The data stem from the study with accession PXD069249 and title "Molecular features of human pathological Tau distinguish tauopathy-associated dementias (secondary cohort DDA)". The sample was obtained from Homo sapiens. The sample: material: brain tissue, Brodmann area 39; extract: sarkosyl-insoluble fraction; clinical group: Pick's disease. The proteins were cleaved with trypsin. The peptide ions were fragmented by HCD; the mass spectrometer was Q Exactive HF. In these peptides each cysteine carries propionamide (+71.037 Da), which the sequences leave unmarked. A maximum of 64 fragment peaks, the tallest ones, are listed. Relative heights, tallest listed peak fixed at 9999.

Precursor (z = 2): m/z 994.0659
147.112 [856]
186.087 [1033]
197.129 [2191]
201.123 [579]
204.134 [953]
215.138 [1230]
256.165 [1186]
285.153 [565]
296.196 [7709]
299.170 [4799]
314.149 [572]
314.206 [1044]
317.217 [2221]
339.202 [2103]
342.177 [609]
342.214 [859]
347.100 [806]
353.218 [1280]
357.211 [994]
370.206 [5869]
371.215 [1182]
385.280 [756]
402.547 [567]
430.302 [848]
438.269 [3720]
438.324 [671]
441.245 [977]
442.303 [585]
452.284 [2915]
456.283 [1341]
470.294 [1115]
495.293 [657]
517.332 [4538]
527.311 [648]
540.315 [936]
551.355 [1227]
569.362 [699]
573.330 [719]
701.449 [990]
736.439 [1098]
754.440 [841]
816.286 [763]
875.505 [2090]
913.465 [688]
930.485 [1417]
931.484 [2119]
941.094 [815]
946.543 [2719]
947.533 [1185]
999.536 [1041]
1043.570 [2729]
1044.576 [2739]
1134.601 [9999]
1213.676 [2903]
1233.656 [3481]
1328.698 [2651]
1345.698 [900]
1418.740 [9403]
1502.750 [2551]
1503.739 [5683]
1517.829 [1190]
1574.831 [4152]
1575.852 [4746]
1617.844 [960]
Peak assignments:
  147.112 y1
  186.087 int GQ
  197.129 b2-H2O
  201.123 int TV
  204.134 y2
  215.138 b2
  256.165 int VVG
  285.153 int VGQ
  296.196 b3-H2O
  314.206 b3
  317.217 y3
  342.177 int GVGQ
  357.211 int TVVG
  430.302 y4
  442.303 a5
  452.284 b5-H2O
  470.294 b5
  517.332 y5
  551.355 b6-H2O
  569.362 b6
  701.449 y7
  736.439 b8-H2O
  754.440 b8
  875.505 y8
  946.543 y9
  1134.601 y11
  1233.656 y12
  1418.740 y14
  1517.829 y15
  1574.831 y16
Putative IDs:
  ITVVGVGQVGMACAISILGK [highly likely]
Modified residues: only the fixed ones; Elemental formula: C87H155N23O25S2; Precursor mass error: +8.4 ppm; Cleavages seen: 15 of 19; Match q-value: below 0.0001; Residues the ladder does not order: I1-T2, G7-Q8, G10-M11, A14-I15
Further peaks fit a co-eluting peptide: ALNALCDGLIDELNQALK (2+, m/z 993.02): b3 299.170, b4 370.206, y5 573.330, y8 930.485, y9 1043.570, y11 1213.676, y12 1328.698, y13 1502.750